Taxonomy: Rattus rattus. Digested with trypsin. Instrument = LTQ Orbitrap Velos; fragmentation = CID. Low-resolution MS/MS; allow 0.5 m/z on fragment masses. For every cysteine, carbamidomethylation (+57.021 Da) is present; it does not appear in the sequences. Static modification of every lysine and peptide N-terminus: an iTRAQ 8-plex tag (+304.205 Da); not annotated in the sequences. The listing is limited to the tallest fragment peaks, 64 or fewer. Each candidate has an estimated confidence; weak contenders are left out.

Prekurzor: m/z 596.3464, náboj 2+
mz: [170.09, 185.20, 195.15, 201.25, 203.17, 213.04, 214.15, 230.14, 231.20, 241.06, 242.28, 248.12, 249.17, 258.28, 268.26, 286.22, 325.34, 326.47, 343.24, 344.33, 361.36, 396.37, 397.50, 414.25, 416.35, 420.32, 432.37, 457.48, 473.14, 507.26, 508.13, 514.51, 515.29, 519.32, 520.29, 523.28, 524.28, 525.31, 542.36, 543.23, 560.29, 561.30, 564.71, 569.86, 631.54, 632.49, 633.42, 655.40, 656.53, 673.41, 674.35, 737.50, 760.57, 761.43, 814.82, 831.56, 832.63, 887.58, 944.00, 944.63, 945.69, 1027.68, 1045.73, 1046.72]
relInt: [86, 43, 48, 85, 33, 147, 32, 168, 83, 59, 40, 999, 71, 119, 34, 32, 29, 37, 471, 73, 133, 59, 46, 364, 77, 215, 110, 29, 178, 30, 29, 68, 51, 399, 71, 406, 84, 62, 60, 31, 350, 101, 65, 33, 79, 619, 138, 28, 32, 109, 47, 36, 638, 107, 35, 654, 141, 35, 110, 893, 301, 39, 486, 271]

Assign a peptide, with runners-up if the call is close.
DVIQALTQ
Assignment confidence: almost certain, 99%

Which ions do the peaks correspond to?
248.12 [y2] | 944.63 [b6] | 831.56 [b5] | 760.57 [b4] | 632.49 [b3] | 1045.73 [b7] | 343.24 [y3-H2O] | 519.32 [b2] | 560.29 [y5] | 945.69 [b6 isotope] | 1046.72 [b7 isotope] | 420.32 [b1] | 230.14 [y2-H2O] | 832.63 [b5 isotope] | 633.42 [b3 isotope] | 361.36 [y3] | 432.37 [y4] | 673.41 [y6] | 761.43 [b4 isotope] | 561.30 [y5 isotope] | 520.29 [b2 isotope] | 542.36 [y5-H2O] | 674.35 [y6 isotope] | 1027.68 [b7-H2O] | 655.40 [y6-H2O]

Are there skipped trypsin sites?
Missed sites: 0.

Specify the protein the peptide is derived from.
AP-3 complex subunit beta (Ap3b2, A0ABK0LE23, Rattus norvegicus), residues 1118 to 1125 (shared; other genes: 1).

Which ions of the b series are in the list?
b1, b2, b3, b4, b5, b6 and b7.

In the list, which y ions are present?
y2, y3, y4, y5 and y6.